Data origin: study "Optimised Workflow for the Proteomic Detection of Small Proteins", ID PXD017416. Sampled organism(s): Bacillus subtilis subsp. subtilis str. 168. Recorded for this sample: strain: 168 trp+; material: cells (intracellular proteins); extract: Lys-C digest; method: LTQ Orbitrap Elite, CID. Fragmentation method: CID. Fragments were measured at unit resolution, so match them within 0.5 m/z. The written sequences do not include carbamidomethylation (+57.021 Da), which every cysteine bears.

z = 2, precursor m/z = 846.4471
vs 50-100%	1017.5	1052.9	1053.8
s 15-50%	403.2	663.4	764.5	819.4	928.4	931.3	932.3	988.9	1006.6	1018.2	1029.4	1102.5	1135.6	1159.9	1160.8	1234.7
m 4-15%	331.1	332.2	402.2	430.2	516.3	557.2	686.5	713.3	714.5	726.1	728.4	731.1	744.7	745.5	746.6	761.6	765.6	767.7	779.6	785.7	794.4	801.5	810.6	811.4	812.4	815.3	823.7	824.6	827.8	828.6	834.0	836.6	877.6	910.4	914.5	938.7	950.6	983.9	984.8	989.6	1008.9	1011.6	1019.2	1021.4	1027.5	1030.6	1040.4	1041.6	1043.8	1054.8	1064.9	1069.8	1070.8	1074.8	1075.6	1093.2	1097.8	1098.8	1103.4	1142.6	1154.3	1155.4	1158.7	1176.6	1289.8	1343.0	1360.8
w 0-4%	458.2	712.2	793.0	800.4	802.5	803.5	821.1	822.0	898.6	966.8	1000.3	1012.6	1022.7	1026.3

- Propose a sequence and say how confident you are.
  AIDSAVEELTFIAGQK, probability 0.99

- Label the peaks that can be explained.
  332.2 -> y3; 403.2 -> y4; 430.2 -> a5; 458.2 -> b5; 516.3 -> y5; 663.4 -> y6; 686.5 -> b7; 764.5 -> y7; 765.6 -> y7 isotope; 815.3 -> b8; 877.6 -> y8; 910.4 -> b9-H2O; 928.4 -> b9; 1006.6 -> y9; 1029.4 -> b10; 1030.6 -> b10 isotope; 1135.6 -> y10; 1176.6 -> b11; 1234.7 -> y11; 1289.8 -> b12; 1360.8 -> b13

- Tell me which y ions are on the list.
  y3, y4, y5, y6, y7, y8, y9, y10 and y11.